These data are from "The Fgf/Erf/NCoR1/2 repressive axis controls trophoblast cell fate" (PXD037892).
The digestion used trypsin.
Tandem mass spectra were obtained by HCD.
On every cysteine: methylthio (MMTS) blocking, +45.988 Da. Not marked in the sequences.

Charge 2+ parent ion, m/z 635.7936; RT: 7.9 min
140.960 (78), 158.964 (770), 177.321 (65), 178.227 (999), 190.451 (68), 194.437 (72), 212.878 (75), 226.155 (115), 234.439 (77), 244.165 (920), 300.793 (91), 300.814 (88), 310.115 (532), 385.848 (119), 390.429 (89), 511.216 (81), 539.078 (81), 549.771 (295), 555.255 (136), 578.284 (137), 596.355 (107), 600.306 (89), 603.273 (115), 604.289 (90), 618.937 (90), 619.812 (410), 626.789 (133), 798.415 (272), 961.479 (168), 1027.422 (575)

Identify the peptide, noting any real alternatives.
DGHYSN[+0.9840]SHKPK, probability 95%

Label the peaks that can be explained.
226.155 y2-H2O | 244.165 y2 | 310.115 b3 | 549.771 y9^2 | 578.284 y10^2 | 596.355 y5 | 626.789 p-H2O^2 | 798.415 y7 | 961.479 y8 | 1027.422 b9

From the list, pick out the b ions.
b3 and b9.

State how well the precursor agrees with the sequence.
A theoretical m/z of 635.7942 puts the error at -0.9 ppm.